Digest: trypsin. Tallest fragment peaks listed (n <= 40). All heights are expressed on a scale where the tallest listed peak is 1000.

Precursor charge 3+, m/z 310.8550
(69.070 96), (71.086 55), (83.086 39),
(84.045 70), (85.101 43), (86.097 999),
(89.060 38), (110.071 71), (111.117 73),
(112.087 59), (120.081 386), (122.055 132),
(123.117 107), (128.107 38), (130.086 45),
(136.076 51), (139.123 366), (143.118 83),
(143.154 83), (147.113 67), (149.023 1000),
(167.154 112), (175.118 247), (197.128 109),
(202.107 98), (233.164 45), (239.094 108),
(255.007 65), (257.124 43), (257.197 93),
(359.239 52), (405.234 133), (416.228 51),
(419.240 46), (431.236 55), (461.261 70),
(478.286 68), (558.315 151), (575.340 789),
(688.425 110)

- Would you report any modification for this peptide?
  No, none to report.

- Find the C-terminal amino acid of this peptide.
  That is arginine (R).

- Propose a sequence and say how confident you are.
  EIIPFRR 98%

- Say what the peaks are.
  {"175.118": "y1 +R", "478.286": "y3 +FR", "575.340": "y4 +P", "688.425": "y5 +I", "461.261": "y3-NH3", "558.315": "y4-NH3", "84.045": "Imm-E-H2O", "86.097": "Imm-L/I", "112.087": "Imm-R-NH3", "120.081": "Imm-F"}

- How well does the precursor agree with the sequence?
  The m/z calculates to 310.8555, so the error is -1.6 ppm.

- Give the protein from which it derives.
  Large ribosomal subunit protein uL22 (G4VMA5), residues 58 to 64; number of other genes with the same peptide: 1.

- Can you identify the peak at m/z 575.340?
  m/z 575.340 corresponds to y4, i.e. the last 4 residues (PFRR), charge 1+.

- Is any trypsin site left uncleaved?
  1, on the C-terminal side of R6.